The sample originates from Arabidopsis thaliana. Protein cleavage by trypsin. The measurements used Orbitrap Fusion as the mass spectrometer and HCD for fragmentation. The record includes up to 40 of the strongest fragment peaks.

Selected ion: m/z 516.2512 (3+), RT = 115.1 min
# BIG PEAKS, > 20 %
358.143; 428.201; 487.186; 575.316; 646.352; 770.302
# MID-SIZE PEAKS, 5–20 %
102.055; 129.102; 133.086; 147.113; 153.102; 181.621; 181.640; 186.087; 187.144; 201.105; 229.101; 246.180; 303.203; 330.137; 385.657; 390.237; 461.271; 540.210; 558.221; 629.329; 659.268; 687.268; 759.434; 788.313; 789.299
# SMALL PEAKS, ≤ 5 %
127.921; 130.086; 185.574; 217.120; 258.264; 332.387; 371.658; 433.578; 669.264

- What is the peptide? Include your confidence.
  PMEEAETIANASGVK
Estimated confidence: almost certain, 99%
Alternatives: none

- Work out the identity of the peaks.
  147.113: y1; 246.180: y2; 303.203: y3; 390.237: y4; 461.271: y5; 575.316: y6; 646.352: y7; 759.434: y8; 229.101: b2; 358.143: b3; 487.186: b4; 558.221: b5; 687.268: b6; 788.313: b7; 129.102: y1-H2O; 130.086: y1-NH3; 629.329: y7-NH3; 540.210: b5-H2O; 669.264: b6-H2O; 770.302: b7-H2O; 201.105: a2; 659.268: a6; 186.087: AN internal; 102.055: imm(E)

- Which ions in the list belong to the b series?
  b2, b3, b4, b5, b6 and b7.

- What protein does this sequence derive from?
  DEAD-box ATP-dependent RNA helicase 35 (RH35, Q9LU46), residues 534 to 548 (shared; other genes: 3).